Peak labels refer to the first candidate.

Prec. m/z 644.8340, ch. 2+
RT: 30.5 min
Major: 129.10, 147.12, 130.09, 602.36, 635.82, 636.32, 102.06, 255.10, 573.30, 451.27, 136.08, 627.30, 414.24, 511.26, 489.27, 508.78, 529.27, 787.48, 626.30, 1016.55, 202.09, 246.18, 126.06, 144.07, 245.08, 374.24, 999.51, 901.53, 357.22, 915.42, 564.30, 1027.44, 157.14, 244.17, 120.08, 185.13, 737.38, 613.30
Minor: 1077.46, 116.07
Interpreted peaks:
147.12	y1
246.18	y2
374.24	y3
489.27	y4
602.36	y5
787.48	y7
901.53	y8
451.27	y8^2
1016.55	y9
508.78	y9^2
573.30	y10^2
144.07	b1
915.42	b8
129.10	y1-H2O
130.09	y1-NH3
357.22	y3-NH3
564.30	y10-H2O^2
255.10	b2-H2O
116.07	a1
635.82	prec-H2O^2
636.32	prec-NH3^2
245.08	internal ED
414.24	internal GKLD
102.06	imm E
Top hit: (ac)-TEDNGKLDQVK
Probability: 99%
Modified residues: acetylation on the N-terminus | Formula: C53H89N15O22 | Bond coverage: 9 of 10 | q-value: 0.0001 | Species: Carnobacterium divergens | Observed mass: 1287.653 Da | Order taken from the database: G5-K6

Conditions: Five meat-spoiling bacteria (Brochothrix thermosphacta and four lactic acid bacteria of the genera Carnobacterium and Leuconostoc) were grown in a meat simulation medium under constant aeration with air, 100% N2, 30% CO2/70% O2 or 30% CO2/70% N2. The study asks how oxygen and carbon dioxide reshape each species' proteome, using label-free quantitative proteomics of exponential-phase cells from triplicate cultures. Conditions of this sample: material: bacterial cells; medium: meat simulation medium; time: exponential growth phase. The sample was digested using trypsin. Measured on Q Exactive HF-X (HCD).